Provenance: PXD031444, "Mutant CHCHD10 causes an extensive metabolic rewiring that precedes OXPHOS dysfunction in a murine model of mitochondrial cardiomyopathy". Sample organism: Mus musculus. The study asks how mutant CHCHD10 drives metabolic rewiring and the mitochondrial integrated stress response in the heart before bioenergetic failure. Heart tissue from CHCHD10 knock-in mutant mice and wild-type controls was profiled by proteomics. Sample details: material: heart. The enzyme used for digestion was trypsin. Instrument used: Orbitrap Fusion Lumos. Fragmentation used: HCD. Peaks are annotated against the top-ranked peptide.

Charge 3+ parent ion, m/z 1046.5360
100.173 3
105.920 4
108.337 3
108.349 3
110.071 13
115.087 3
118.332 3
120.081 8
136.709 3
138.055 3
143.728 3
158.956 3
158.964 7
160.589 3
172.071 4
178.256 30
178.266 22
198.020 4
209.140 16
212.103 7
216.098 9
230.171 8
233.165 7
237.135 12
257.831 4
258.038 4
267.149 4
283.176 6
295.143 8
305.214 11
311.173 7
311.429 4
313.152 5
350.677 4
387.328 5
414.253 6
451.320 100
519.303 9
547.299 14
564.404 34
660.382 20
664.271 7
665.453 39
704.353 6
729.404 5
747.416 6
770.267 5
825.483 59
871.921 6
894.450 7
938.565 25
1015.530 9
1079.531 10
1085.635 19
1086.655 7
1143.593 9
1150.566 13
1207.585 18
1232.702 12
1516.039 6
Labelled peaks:
ion	m/z
imm H	110.07
imm F	120.08
NG internal	172.07
a2	209.14
PN internal	212.10
NT internal	216.10
b2	237.14
FF-CO internal	267.15
FF internal	295.14
cleaved tag	305.21
VGPG internal	311.17
PNT internal	313.15
y1	451.32
a6	519.30
b6	547.30
y2	564.40
b7	660.38
y3	665.45
b8-H2O	729.40
b8	747.42
y4	825.48
b9	894.45
y5	938.57
b11-CH4SO	1015.53
b11	1079.53
y6	1085.64
b13-CH4SO	1143.59
b12	1150.57
b13	1207.59
y7	1232.70
Proposed sequence: HVGPGVLSM[Oxidation]ANAGPNTNGSQFFIC[Carbamidomethyl]TIK[TMTpro]
Confidence: firm, 99%
Molecular formula: C131[13C]7H218N36[15N]2O41S2
Share of listed intensity explained: 74%
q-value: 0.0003
From protein: Peptidyl-prolyl cis-trans isomerase F, mitochondrial (Ppif, Q99KR7)
Location: 133-159
Species: Mus musculus
Measured neutral mass: 3136.586 Da
Stretches of unproven order: H1-V2, G3-V6, A10-N11, P14-Q20